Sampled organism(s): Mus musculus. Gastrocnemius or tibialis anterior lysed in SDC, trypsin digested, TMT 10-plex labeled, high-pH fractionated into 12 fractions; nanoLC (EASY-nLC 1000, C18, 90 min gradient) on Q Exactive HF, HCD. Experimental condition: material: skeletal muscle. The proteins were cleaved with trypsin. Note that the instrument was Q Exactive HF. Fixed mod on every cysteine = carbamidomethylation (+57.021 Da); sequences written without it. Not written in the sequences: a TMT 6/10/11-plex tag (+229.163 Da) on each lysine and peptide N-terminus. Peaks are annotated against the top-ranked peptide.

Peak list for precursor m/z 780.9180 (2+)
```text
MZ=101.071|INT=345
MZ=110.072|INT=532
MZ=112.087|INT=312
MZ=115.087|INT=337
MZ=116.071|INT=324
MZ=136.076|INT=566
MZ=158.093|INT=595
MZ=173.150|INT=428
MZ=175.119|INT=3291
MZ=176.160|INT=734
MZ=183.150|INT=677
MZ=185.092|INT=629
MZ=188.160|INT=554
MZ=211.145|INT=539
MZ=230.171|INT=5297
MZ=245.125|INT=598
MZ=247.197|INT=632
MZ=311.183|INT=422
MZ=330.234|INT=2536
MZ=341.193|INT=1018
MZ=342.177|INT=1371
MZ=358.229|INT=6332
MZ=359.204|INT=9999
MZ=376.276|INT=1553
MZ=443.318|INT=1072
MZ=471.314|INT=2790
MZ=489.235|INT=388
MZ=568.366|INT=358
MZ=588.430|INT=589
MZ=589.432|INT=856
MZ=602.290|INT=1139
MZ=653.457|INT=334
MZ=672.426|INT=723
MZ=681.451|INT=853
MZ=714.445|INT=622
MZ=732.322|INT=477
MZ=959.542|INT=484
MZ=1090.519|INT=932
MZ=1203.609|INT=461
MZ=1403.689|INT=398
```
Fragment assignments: 175.119 (y1 +R), 359.204 (y3 +PS), 602.290 (y5 +QD), 1090.519 (y9), 1203.609 (y10 +L), 358.229 (b1 +Q), 471.314 (b2 +L), 568.366 (b3 +P), 681.451 (b4 +I), 959.542 (b6 +YD), 158.093 (y1-NH3), 245.125 (y2-NH3), 341.193 (y3-H2O), 342.177 (y3-NH3), 330.234 (a1), 443.318 (a2), 653.457 (a4), 183.150 (int. LP-CO), 185.092 (int. PS), 211.145 (int. LP), 489.235 (int. PIYD), 732.322 (int. PIYDQD), 101.071 (Q immonium), 112.087 (R-NH3 immonium), 136.076 (Y immonium), 230.171 (cleaved tag)
Matches: {"QLPIYDQDPSR": 0.99}
Formula: C66[13C]4H110N17[15N]O22 | Error: +4.3 ppm | Intensity explained: 83% | Cleavages seen: 7 of 10 | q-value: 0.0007 | From protein: LIM and cysteine-rich domains protein 1 (Lmcd1, Q8VEE1) | Termini: one end was not made by the enzyme | Residues the ladder does not order: Y5-D6, Q7-D8, P9-S10